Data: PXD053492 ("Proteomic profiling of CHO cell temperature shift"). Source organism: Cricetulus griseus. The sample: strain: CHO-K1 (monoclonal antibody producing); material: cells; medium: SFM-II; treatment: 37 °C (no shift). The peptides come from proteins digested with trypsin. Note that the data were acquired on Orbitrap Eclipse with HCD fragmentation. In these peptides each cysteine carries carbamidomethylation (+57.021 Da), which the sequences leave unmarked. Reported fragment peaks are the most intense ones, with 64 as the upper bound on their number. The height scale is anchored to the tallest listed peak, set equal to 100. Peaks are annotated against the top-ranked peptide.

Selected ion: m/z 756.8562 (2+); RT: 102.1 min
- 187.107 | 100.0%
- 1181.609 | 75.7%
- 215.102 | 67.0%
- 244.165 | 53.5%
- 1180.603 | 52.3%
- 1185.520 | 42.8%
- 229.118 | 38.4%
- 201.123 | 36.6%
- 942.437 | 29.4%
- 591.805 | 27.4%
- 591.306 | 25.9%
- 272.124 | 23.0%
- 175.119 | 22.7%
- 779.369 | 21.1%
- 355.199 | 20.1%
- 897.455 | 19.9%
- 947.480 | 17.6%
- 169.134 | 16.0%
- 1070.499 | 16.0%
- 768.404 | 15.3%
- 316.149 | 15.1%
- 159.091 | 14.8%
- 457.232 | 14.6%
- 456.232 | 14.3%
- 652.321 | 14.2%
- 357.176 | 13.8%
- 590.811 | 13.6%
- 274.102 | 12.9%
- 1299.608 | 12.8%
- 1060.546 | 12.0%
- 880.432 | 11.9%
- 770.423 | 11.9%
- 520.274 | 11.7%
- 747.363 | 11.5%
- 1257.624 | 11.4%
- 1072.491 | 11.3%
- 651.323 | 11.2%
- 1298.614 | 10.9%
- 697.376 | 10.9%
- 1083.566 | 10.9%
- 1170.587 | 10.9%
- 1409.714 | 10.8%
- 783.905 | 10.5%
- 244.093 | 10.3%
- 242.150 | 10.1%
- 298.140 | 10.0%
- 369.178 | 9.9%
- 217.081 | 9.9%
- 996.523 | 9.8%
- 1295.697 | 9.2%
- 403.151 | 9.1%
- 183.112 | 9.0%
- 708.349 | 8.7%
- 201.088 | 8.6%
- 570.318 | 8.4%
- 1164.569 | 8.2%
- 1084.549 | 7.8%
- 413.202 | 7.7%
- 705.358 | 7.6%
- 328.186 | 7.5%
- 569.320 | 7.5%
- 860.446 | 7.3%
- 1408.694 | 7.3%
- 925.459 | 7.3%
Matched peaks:
- 244.165: y2 +PK
- 520.274: y4 +FE
- 651.323: y5 +M
- 779.369: y6 +Q
- 942.437: y7 +Y
- 1070.499: y8 +Q
- 1185.520: y9 +D
- 1298.614: y10 +L
- 215.102: b2 +DV
- 328.186: b3 +L
- 355.199: y3-H2O
- 187.107: a2
- 357.176: internal LDQ
- 1299.608: y10 isotope
Assignment: DVLDQYQMFEPK
Confidence: 99%
Chemical formula: C68H101N15O22S
Explained intensity: 35%
Backbone bonds with an ion: 8 of 11
Specificity: one end was not made by the enzyme
Residues whose order the peaks leave open: D1-V2, F9-E10, P11-K12